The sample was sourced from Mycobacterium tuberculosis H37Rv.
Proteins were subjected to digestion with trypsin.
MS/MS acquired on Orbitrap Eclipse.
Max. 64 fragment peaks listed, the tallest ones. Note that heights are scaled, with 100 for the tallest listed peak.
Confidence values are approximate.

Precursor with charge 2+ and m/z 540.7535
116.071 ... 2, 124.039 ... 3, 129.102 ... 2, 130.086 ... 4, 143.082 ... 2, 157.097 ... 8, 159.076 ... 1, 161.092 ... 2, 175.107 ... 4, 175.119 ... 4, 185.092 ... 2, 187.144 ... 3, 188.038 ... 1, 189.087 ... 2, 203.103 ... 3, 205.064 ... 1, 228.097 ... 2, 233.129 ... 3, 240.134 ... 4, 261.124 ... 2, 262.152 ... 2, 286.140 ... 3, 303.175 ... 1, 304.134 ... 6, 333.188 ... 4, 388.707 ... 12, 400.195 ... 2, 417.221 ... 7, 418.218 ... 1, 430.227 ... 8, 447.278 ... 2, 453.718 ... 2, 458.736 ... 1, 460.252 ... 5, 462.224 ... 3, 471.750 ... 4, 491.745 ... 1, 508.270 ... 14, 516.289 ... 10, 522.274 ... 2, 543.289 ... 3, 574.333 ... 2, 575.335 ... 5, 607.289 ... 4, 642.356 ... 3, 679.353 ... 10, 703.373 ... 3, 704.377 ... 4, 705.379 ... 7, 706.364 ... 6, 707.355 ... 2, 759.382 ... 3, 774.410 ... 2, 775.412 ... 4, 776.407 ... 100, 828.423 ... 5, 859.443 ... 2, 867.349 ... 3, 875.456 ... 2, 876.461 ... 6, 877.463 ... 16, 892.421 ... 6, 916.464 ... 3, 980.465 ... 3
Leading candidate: STGEVM[Oxidation]GIDR
Conf.: 90%
Other contenders: none
Modifications: oxidation on M6
Formula: C42H73N13O18S
Calculated mass: 1079.4917 Da
Precursor error: +0.7 ppm
Intensity explained: 10%
Bonds covered: 4 of 9
Protein match: Carbamoyl phosphate synthase large chain (carB, P9WPK3)
Protein positions: 942-951
Taxon: Mycobacterium tuberculosis
Neutral mass: 1079.492 Da
Residues whose order the peaks leave open: S1-T2, G3-V5, G7-D9
Peak assignments: y1 = 175.12, y4 = 460.25, y5 = 607.29, y8 = 892.42, b2 = 189.09, y5-CH4SO = 543.29, y6-CH4SO = 642.36, y8-CH4SO = 828.42, b3-H2O = 228.10, a2 = 161.09
Probably mixed in: VGM[Oxidation]PYVNQR, charge 2, m/z 540.27; its peaks: b2 = 157.10, b3 = 304.13, y3 = 417.22, y4 = 516.29, y5 = 679.35, y6 = 776.41, y8 = 980.47